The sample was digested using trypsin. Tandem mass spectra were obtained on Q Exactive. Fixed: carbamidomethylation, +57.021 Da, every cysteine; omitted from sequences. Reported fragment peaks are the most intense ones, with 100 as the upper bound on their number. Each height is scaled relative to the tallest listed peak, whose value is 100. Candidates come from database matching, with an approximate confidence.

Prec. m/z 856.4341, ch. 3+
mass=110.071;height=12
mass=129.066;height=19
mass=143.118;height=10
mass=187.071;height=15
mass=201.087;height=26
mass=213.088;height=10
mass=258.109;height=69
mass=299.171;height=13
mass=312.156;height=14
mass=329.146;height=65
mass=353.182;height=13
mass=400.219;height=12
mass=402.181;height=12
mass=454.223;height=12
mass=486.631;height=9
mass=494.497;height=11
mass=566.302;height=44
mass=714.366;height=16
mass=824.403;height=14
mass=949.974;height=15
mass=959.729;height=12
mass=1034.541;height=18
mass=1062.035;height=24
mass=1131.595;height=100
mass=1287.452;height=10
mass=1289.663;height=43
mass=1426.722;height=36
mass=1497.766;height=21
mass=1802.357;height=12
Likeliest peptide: AGEAVQLQCLAHGTPPLTFQWSR [90%]
PTMs: only the fixed ones
Molecular formula: C114H175N33O33S
Monoisotopic mass: 2566.2751 Da
Precursor mass error: +2.1 ppm
Share of listed intensity explained: 81%
Cleavages seen: 10 of 22
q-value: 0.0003
Stretches of unproven order: A1-G2, V5-L7, Q8-L10, G13-T14, P16-L17, T18-R23
Labelled peaks:
y9	1131.60
b3	258.11
b4	329.15
y9++	566.30
y11	1289.66
y12	1426.72
int EA	201.09
y18-NH3++	1062.04
y13	1497.77
b2	129.07
y8	1034.54
int GE	187.07
y16++	949.97
y6	824.40
int AVQ	299.17
int GTPP	353.18
int LQC	402.18
imm. H	110.07